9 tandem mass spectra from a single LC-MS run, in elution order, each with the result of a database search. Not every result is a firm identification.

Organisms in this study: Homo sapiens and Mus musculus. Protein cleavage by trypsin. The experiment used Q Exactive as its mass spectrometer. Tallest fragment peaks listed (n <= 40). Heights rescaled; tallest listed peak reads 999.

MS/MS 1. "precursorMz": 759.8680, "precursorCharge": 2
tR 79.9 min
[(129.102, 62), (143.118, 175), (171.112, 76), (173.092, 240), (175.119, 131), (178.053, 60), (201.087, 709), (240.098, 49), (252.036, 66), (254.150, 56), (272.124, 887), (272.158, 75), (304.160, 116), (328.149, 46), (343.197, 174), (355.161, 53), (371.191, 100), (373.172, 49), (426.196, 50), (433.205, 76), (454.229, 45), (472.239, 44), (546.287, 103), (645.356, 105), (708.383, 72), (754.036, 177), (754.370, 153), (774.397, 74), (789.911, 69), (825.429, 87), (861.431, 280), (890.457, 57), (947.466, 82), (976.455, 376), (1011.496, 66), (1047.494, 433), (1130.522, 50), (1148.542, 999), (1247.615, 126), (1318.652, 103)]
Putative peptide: AEAVTADSEVLEER
Assignment confidence: secure
Protein's organism: Homo sapiens
Peak labels: internal AV-CO at 143.118, internal AV at 171.112, a2 at 173.092, y1 at 175.119, b2 at 201.087, internal AVT-H2O at 254.150, b3 at 272.124, internal AVT at 272.158, y2 at 304.160, a4 at 343.197, b4 at 371.191, y3 at 433.205, b5-H2O at 454.229, b5 at 472.239, y4 at 546.287, y5 at 645.356, y6 at 774.397, y7 at 861.431, y8 at 976.455, y9 at 1047.494, y10-H2O at 1130.522, y10 at 1148.542, y11 at 1247.615, y12 at 1318.652

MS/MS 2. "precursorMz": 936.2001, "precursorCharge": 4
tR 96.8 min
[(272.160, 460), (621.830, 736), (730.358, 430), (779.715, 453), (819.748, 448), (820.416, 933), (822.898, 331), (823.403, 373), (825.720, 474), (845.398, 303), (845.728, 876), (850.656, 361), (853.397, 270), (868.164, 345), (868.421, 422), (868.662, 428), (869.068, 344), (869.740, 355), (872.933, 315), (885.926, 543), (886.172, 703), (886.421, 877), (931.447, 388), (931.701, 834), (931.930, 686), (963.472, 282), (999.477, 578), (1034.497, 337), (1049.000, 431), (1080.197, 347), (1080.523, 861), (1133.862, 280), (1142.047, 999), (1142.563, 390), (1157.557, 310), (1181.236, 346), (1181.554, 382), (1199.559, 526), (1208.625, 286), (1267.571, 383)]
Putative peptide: SIAAC(+57.02)HNVGLLAHDGQVNEDGQPDLGKARDYYTR as its M+1 isotope
Assignment confidence: favoured
Next best: SIAAC(+57.02)HNVGLLAHDGQ(+0.98)VNEDGQPDLGKARDYYTR, outside chance
A deamidated peptide is hard to tell from a heavier isotope of the unmodified one.
Protein's organism: Homo sapiens
Peak labels (top candidate): b3 at 272.160, y10^2 at 621.830, b14^2 at 730.358, y14^2 at 820.416, b16^2 at 822.898, b16^2 M+1 at 823.403, y22^3 at 845.398, y22^3 M+1 at 845.728, b8 at 853.397, y31^4 at 868.164, y31^4 M+1 at 868.421, y23^3 at 869.068, y32^4 at 885.926, y32^4 M+1 at 886.172, y32^4 M+2 at 886.421, precursor-H2O^4 at 931.447, precursor-NH3^4 at 931.701, y26^3 at 963.472, y17^2 at 999.477, y28^3 at 1034.497, y18^2 at 1049.000, y29^3 at 1080.197, y29^3 M+1 at 1080.523, y22^2 at 1267.571

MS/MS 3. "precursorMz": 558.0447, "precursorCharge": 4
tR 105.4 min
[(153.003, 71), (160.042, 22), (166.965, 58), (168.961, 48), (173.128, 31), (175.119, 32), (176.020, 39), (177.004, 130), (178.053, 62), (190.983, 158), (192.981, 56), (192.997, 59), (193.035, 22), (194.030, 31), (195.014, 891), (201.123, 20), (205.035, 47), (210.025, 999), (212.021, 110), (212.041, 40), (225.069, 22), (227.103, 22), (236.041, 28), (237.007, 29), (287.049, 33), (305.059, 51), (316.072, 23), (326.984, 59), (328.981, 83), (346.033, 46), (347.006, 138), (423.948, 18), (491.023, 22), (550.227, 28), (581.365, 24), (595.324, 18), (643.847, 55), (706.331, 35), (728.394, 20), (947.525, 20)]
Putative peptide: KPLLEMN(+0.98)DPELLKETTEAR as its M+1 isotope
Assignment confidence: uncertain
Next best: KPLLEMNDPELLKETTEAR as its M+2 isotope, outside chance
A deamidated peptide is hard to tell from a heavier isotope of the unmodified one.
Peak labels (top candidate): y1 at 175.119, b5 at 581.365, y10^2 at 595.324, y11^2 at 643.847, y6 at 706.331, y8 at 947.525

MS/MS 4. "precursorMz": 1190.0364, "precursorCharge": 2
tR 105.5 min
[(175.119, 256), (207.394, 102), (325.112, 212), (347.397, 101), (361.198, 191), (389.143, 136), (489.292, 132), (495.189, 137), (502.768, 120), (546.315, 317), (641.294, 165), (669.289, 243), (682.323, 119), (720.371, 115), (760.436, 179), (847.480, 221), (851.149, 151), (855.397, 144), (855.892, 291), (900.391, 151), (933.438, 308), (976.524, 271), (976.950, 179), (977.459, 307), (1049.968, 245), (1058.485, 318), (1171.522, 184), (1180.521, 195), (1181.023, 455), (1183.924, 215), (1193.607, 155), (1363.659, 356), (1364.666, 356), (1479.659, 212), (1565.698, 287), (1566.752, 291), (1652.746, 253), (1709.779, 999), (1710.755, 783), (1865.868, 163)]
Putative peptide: FDYSGVGSSDGNSEESTLGKWR as its M+1 isotope
Assignment confidence: secure
Protein's organism: Homo sapiens
Peak labels: y1 at 175.119, y2 at 361.198, y3 at 489.292, b4-H2O at 495.189, y4 at 546.315, a6 at 641.294, b6 at 669.289, y12^2 at 682.323, y6 at 760.436, y7 at 847.480, y16^2 at 855.397, y16^2 M+1 at 855.892, y18^2 at 933.438, y8 at 976.524, y19^2 at 976.950, y19^2 M+1 at 977.459, y20-NH3^2 at 1049.968, y20^2 at 1058.485, precursor-H2O^2 at 1180.521, precursor-NH3^2 at 1181.023, y12 at 1363.659, y12 M+1 at 1364.666, y14 at 1565.698, y15 at 1652.746, y16 at 1709.779, y18 at 1865.868

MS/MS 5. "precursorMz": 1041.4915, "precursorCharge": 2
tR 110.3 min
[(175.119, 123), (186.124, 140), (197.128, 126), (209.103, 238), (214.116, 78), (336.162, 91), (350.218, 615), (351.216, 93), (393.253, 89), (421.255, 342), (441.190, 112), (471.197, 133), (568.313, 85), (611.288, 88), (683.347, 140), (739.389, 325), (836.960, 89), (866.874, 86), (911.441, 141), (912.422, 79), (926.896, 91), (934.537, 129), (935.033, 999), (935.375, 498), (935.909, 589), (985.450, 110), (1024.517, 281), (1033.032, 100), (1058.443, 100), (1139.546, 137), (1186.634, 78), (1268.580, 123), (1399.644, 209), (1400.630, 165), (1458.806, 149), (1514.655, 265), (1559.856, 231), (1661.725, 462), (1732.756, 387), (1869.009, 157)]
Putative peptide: IVHAFDMEDLGDKAVYCR
Assignment confidence: secure
Protein's organism: Homo sapiens
Peak labels: y1 at 175.119, internal HA at 209.103, b3 at 350.218, b4 at 421.255, y3 at 441.190, internal HAFD at 471.197, b5 at 568.313, y5 at 611.288, b6 at 683.347, y6 at 739.389, y15^2 at 866.874, y8 at 911.441, y16-NH3^2 at 926.896, y9 at 1024.517, b9 at 1058.443, y10 at 1139.546, y11 at 1268.580, y12 at 1399.644, y13 at 1514.655, y14 at 1661.725, y15 at 1732.756

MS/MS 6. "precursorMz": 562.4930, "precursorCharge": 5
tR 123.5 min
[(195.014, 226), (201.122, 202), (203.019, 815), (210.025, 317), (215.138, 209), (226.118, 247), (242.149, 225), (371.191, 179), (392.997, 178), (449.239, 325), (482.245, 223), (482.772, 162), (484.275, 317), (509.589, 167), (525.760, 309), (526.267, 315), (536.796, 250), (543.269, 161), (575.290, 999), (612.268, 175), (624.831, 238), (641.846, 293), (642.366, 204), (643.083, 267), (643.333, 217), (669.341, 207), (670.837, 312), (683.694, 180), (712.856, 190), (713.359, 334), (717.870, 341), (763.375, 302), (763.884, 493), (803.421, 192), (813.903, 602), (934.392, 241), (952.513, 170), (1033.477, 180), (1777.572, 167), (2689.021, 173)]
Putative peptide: IQEIIEQLDVTTSEYEKEKLNER as its M+1 isotope
Assignment confidence: probable
Protein's organism: Homo sapiens
Peak labels: b2 at 242.149, b3 at 371.191, b4 at 484.275, y5-NH3 at 642.366, y10^2 at 669.341, y11^2 at 712.856, y11^2 M+1 at 713.359, y12^2 at 763.375, y13^2 at 813.903

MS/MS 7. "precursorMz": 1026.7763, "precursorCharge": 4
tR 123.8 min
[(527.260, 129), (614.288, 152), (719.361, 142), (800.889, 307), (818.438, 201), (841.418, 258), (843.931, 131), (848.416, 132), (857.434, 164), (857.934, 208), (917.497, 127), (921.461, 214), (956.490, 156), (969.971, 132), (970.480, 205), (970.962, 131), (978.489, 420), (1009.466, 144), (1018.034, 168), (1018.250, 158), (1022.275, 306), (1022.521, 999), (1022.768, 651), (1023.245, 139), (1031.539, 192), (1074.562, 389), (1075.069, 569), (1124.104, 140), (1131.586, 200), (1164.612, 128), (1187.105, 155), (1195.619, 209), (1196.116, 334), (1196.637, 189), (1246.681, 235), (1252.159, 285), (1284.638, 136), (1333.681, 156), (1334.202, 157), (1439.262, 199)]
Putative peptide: QGREQNKPDSSPLYIQNPFETSLNISKNVSQSQLQK as its M+1 isotope
Assignment confidence: probable
Peak labels: b9^2 at 527.260, b11^2 at 614.288, b13^2 at 719.361, b14^2 at 800.889, y7 at 818.438, b7 at 841.418, b15-H2O^2 at 848.416, b15^2 at 857.434, b15^2 M+1 at 857.934, y8 at 917.497, b16^2 at 921.461, b17-NH3^2 at 969.971, b17-NH3^2 M+1 at 970.480, b17^2 at 978.489, precursor-NH3^4 at 1022.275, precursor-NH3^4 M+1 at 1022.521, precursor-NH3^4 M+2 at 1022.768, y9 at 1031.539, y19^2 at 1074.562, y19^2 M+1 at 1075.069, y20^2 at 1131.586, y21-NH3^2 at 1187.105, y21^2 at 1195.619, y21^2 M+1 at 1196.116, y11 at 1246.681, y22^2 at 1252.159, y23^2 at 1333.681

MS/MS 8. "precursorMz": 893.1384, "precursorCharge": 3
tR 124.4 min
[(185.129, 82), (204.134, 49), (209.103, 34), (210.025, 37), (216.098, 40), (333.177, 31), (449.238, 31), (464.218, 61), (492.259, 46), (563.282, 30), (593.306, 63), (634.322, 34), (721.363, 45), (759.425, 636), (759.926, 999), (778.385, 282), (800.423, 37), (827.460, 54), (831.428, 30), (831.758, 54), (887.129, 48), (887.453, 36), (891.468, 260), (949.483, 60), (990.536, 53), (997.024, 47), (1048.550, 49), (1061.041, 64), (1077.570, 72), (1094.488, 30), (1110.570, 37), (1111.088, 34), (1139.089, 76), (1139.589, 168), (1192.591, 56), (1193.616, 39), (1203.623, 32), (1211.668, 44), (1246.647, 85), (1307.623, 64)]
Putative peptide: ALSQGVESVKKEIDDSVLGQTGPYR as its M+1 isotope
Assignment confidence: secure
Protein's organism: Homo sapiens
Peak labels: b2 at 185.129, y4 at 492.259, y5 at 593.306, y6 at 721.363, y7 at 778.385, y23^3 at 831.428, y23^3 M+1 at 831.758, precursor-NH3^3 at 887.129, y8 at 891.468, y9 at 990.536, y19^2 at 1061.041, y10 at 1077.570, y20^2 at 1110.570, y21^2 at 1139.089, y21^2 M+1 at 1139.589, y11 at 1192.591, y12 at 1307.623

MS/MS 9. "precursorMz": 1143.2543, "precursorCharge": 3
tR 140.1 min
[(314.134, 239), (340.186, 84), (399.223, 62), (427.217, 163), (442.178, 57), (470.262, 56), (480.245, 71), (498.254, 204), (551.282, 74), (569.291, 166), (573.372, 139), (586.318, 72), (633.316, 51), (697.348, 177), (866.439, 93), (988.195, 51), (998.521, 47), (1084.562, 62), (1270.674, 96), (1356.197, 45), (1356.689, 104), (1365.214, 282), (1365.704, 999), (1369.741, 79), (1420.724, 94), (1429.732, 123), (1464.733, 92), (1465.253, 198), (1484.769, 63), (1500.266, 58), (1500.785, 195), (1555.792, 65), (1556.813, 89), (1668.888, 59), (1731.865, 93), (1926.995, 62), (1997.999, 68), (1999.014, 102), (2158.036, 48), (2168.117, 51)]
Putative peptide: SPELAAQPSTYLAVAEELADVSGKYFDGLKQK as its M+2 isotope
Assignment confidence: probable
Protein's organism: Homo sapiens
Peak labels: b3 at 314.134, internal PEL at 340.186, a4 at 399.223, b4 at 427.217, a5 at 470.262, b5-H2O at 480.245, b5 at 498.254, b6-H2O at 551.282, b6 at 569.291, y5 at 573.372, b7 at 697.348, y8 at 998.521, y20^2 at 1084.562, y11 at 1270.674, y25-H2O^2 at 1356.197, y25-NH3^2 at 1356.689, y12 at 1369.741, y26-NH3^2 at 1420.724, y13 at 1484.769, y28^2 at 1500.266, y14 at 1555.792, y29^2 at 1556.813, y15 at 1668.888, y18 at 1997.999, y18 M+1 at 1999.014, y20 at 2168.117